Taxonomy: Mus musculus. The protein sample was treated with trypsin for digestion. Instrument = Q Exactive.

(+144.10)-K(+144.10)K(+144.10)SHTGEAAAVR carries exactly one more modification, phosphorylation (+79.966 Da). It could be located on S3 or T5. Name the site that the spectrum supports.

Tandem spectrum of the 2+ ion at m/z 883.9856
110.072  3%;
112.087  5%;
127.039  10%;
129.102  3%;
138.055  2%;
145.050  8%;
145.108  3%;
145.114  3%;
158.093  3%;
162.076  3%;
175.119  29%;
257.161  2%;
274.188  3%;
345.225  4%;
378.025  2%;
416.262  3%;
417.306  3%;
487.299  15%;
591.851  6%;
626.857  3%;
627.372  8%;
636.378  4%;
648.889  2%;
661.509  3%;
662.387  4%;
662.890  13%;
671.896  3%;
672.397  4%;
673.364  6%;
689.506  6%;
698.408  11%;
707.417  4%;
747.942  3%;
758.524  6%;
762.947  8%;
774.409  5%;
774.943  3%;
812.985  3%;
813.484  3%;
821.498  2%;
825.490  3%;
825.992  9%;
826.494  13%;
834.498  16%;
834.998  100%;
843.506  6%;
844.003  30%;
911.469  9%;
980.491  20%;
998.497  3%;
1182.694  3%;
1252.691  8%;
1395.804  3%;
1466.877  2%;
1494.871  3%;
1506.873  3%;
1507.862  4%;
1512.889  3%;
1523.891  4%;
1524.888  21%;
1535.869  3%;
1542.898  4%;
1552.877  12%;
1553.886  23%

The site is S3, that is, (+144.10)-K(+144.10)K(+144.10)S(+79.97)HTGEAAAVR. Evidence: y8 at 774.409 and y9 at 911.469. Fits S3. Does not fit T5.

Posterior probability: 99%
Fragment matches: immonium H 110.072, immonium R-NH3 112.087, whole tag 145.108, y1-NH3 158.093, y1 175.119, y2-NH3 257.161, y2 274.188, y3 345.225, y4 416.262, b1 417.306, y5 487.299, b7-H3PO4++ 591.851, b8-H3PO4++ 627.372, a2 661.509, b9-H3PO4++ 662.890, y7 673.364, b2 689.506, b10-H3PO4++ 698.408, b11-H3PO4++ 747.942, b3-H3PO4 758.524, y8 774.409, precursor-H3PO4++ 834.998, y9 911.469, y10-H3PO4 980.491, b7-H3PO4 1182.694, y11-H3PO4 1252.691, b10-H3PO4 1395.804, b11-H3PO4 1494.871